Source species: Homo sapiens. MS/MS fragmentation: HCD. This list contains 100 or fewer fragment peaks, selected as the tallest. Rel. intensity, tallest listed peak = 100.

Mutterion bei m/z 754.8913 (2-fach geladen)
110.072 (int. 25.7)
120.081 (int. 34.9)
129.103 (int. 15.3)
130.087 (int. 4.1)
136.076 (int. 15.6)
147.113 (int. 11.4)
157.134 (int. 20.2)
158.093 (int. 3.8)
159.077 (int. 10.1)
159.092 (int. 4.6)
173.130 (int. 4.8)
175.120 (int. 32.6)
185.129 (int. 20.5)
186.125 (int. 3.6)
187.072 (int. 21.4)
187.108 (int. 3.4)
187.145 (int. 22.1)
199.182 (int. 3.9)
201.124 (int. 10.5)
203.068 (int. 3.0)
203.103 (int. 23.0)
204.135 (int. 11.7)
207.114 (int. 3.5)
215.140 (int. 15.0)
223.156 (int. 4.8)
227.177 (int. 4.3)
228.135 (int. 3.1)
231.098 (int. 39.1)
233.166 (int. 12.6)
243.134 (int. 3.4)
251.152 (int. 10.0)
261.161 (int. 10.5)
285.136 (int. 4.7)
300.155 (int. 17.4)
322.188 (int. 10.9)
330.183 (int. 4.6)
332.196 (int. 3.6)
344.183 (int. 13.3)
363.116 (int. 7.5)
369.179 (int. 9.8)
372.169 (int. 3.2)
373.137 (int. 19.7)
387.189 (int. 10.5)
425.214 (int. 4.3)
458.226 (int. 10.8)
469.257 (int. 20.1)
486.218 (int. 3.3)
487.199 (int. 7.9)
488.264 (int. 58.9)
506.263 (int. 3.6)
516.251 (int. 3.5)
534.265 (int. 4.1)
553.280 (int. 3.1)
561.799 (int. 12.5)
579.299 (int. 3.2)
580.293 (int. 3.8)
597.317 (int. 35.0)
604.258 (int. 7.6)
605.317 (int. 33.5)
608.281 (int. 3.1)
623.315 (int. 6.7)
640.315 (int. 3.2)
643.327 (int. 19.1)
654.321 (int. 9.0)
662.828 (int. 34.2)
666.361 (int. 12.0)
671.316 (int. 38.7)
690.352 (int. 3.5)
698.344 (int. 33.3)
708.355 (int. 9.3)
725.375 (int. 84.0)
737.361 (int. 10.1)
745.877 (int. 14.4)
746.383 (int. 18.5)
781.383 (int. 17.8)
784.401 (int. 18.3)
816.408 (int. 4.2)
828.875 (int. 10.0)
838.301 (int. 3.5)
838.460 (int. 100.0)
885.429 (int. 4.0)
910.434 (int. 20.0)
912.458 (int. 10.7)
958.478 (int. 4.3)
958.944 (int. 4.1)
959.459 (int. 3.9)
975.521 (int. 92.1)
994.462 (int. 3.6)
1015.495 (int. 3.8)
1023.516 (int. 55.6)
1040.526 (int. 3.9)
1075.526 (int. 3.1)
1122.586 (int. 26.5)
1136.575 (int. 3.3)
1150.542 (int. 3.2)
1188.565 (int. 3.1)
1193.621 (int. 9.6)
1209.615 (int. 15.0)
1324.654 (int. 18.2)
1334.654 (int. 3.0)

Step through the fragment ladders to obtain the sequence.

The precursor's neutral mass is 1507.768 Da, given m/z 754.8913 and charge 2+.

y ions in order from the C-terminus, measured from water plus a proton (19.018):
y1 175.120: +156.102 = R
y2 322.188: +147.068 = F
y3 469.257: +147.069 = F
y4 597.317: +128.060 = Q
y5 725.375: +128.058 = Q
y6 838.460: +113.085 = L/I
y7 975.521: +137.061 = H
y8 1122.586: +147.065 = F
y9 1209.615: +87.029 = S
y10 1324.654: +115.039 = D
Step from the final y ion to the whole peptide (MH+): 184.12 = possibly A + L/I

b series | from N-terminus | start H+ (1.007):
b2 185.129: +184.122 = possibly A + L/I
b3 300.155: +115.026 = D
b4 387.189: +87.034 = S
b5 534.265: +147.076 = F
b6 671.316: +137.051 = H
b7 784.401: +113.085 = L/I
b8 912.458: +128.057 = Q
b9 1040.526: +128.068 = Q
b11 1334.654: +294.128 = a mass that would fit F + F
How far from the last b ion to MH+ minus water? 156.11 = R

Putting the steps together: (184.122 Da)DSFHLQQFFR. This is not a full sequence. Any L could be I.

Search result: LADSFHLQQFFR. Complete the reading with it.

Gap 184.122 -> LA (184.121)
Its calculated mass is 1507.757 Da, and the precursor gives 1507.768.

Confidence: 99%
Peak annotations: {"175.120": "y1", "322.188": "y2", "469.257": "y3", "597.317": "y4", "725.375": "y5", "838.460": "y6", "975.521": "y7", "488.264": "y7++", "1122.586": "y8", "561.799": "y8++", "1209.615": "y9", "605.317": "y9++", "1324.654": "y10", "662.828": "y10++", "698.344": "y11++", "185.129": "b2", "300.155": "b3", "387.189": "b4", "534.265": "b5", "671.316": "b6", "784.401": "b7", "912.458": "b8", "1040.526": "b9", "1334.654": "b11", "158.093": "y1-NH3", "580.293": "y4-NH3", "708.355": "y5-NH3", "553.280": "y8-NH3++", "654.321": "y10-NH3++", "369.179": "b4-H2O", "516.251": "b5-H2O", "157.134": "a2", "506.263": "a5", "643.327": "a6", "745.877": "prec-H2O++", "746.383": "prec-NH3++", "159.077": "int AD-CO", "187.072": "int AD", "203.068": "int DS", "223.156": "int HL-CO", "251.152": "int HL", "285.136": "int FH", "372.169": "int SFH", "487.199": "int DSFH", "110.072": "immonium H", "120.081": "immonium F"}